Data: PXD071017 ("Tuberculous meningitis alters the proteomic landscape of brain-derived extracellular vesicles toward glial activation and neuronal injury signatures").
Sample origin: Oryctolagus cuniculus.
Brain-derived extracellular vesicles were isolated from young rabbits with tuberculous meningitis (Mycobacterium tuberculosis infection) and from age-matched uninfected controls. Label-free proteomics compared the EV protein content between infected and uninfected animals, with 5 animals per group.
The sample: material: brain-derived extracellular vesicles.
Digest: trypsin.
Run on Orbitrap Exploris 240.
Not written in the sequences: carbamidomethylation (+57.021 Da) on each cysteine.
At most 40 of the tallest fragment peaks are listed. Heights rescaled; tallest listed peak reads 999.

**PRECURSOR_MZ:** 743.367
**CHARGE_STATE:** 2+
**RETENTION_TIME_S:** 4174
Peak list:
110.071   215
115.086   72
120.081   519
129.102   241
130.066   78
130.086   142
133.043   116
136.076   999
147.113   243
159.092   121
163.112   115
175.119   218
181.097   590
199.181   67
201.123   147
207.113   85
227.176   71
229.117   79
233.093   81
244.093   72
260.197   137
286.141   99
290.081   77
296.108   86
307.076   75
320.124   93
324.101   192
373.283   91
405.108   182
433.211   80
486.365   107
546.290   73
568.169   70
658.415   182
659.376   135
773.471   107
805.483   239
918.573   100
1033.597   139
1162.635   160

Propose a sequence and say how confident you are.
YCEDLFGDLLLK [0.99]

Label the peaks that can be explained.
120.081 = immonium F; 129.102 = y1-H2O; 130.086 = y1-NH3; 133.043 = immonium C(cam); 136.076 = immonium Y; 147.113 = y1; 199.181 = internal-LL-CO; 201.123 = internal-DL-CO; 227.176 = internal-LL; 229.117 = internal-DL; 260.197 = y2; 286.141 = internal-GDL; 290.081 = internal-CE; 296.108 = a2; 320.124 = internal-FGD; 324.101 = b2; 373.283 = y3; 405.108 = internal-CED; 433.211 = internal-DLFG; 486.365 = y4; 568.169 = b4; 658.415 = y6; 805.483 = y7; 918.573 = y8; 1033.597 = y9; 1162.635 = y10

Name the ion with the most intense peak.
Assignment for m/z 136.076: immonium Y, i.e. the immonium ion of tyrosine.

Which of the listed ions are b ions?
b2 and b4.

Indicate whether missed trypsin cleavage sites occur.
The peptide contains none.